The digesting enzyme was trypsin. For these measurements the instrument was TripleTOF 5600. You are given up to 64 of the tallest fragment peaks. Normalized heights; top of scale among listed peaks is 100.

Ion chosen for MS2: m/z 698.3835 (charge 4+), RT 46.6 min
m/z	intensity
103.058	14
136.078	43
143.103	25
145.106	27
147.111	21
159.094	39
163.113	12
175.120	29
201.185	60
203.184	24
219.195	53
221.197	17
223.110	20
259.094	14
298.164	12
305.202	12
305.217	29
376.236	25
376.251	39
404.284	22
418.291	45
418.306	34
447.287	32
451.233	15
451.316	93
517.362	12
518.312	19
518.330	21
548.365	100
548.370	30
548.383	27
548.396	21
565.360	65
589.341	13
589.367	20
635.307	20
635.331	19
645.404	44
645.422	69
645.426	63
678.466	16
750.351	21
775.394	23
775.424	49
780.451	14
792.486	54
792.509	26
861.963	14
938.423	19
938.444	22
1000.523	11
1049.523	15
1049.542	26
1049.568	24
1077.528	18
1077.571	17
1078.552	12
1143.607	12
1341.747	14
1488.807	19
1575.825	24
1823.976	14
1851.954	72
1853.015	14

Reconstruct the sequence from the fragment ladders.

Taking the precursor at m/z 698.3835 with its charge of 4+, we get a neutral mass of 2789.505 Da.

With water plus a proton (19.018) as the starting point, the y ladder from the C-terminus reads:
y1 451.316: +432.298 = K(+304.21)
y2 548.370: +97.054 = P
y3 645.422: +97.052 = P
y4 792.486: +147.064 = F
Interval from the last y ion to the full peptide (MH+): 1998.03 = residues left unassigned

b series (read from the N-terminus; start 1.007, a proton):
b1 376.251: +375.244 = A with the terminal +304.21
b2 447.287: +71.036 = A
b3 518.330: +71.043 = A
b4 589.367: +71.037 = A
b6 775.424: +186.057 = maybe A + D, or E + G; order not shown
b 1143.607: +368.183 = residues left unassigned
b 1341.747: +198.140 = a gap consistent with V + V
b 1488.807: +147.060 = F
b 1575.825: +87.018 = S
b 1851.954: +276.129 = maybe E + F, or L/I + Y; order not shown

Between the cleavages of b 1851.954 and y 792.486, by the precursor mass: 147.08 = F

Partial sequence: (+304.21)-AAAA<gap 186.057><gap 368.183><gap 198.140>FS<gap 276.129>FFPPK(+304.21).

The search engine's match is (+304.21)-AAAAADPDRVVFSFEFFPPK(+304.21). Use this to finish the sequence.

186.057 Da is AD, whose residues add up to 186.064.
368.183 Da is PDR, whose residues add up to 368.181.
198.140 Da is VV, whose residues add up to 198.137.
276.129 Da is FE, whose residues add up to 276.111.
The peptide's calculated mass is 2789.500 Da.

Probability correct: 99%
Fragment annotation: y1+ (451.316) | y2+ (548.370) | y3+ (645.422) | y4+ (792.486) | b1+ (376.251) | b2+ (447.287) | b3+ (518.330) | b4+ (589.367) | b6+ (775.424) | b9+ (1143.607) | b11+ (1341.747) | b12+ (1488.807) | b13+ (1575.825) | b14++ (861.963) | b15+ (1851.954)